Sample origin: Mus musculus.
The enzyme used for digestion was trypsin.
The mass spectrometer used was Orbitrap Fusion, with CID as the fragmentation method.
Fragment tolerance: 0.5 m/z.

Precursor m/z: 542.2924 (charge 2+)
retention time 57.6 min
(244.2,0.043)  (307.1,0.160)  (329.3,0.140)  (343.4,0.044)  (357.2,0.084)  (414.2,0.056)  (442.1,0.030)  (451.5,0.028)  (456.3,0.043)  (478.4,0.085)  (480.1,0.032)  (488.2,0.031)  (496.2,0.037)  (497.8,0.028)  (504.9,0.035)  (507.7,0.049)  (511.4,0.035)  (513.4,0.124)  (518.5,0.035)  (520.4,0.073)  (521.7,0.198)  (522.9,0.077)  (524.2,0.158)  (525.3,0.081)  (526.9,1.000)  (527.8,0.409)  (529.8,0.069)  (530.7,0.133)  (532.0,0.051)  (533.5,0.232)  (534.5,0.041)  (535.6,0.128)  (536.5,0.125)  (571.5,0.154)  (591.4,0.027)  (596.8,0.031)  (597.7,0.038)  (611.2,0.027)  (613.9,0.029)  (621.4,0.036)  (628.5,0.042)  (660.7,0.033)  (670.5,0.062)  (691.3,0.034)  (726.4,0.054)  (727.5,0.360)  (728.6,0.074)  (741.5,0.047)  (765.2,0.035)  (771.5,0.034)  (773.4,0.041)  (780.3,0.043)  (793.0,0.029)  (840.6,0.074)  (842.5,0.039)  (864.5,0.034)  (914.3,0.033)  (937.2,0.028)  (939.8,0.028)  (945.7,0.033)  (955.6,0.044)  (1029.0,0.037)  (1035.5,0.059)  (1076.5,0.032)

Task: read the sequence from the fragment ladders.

The precursor at m/z 542.2924 with charge 2+ has a neutral mass of 1082.570 Da.

y series | from C-terminus | start H2O + H+ (19.018):
y 343.4: +324.4 = a gap of unknown composition
y 456.3: +112.9 = L/I
y 571.5: +115.2 = D
y 670.5: +99.0 = V
y 727.5: +57.0 = G
y 840.6: +113.1 = L/I
y 955.6: +115.0 = D
Going from the last y ion to the whole peptide (MH+): 128.0 = a gap (could be K/Q, or A + G, in either order)

b ladder as read from the N-terminus, with a proton (1.007) as the base:
b 244.2: +243.2 = a gap (could be D + K/Q, or E + N, or G + W, or R + S, in either order)
b 357.2: +113.0 = L/I
b 414.2: +57.0 = G
b 513.4: +99.2 = V
b 628.5: +115.1 = D
b 741.5: +113.0 = L/I
b 842.5: +101.0 = T
Remainder from the last b ion to MH+ minus water: 223.1 = a gap of unknown composition

Combined: (128.0 Da)DLGVDLT(223.1 Da). These steps give only the mass of each gap. L = Leu or Ile.

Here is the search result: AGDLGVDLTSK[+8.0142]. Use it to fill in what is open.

128.0 = AG (calculated 128.059)
223.1 = SK[+8.0142] (calculated 223.141)
Peptide mass: 1082.570 Da (calculated).

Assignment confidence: 99%
Explained peaks: 343.4 = y3 | 456.3 = y4 | 571.5 = y5 | 670.5 = y6 | 727.5 = y7 | 840.6 = y8 | 955.6 = y9 | 478.4 = y9^2 | 244.2 = b3 | 357.2 = b4 | 414.2 = b5 | 513.4 = b6 | 628.5 = b7 | 741.5 = b8 | 842.5 = b9 | 329.3 = a4 | 533.5 = parent-18^2 | 728.6 = y7 isotope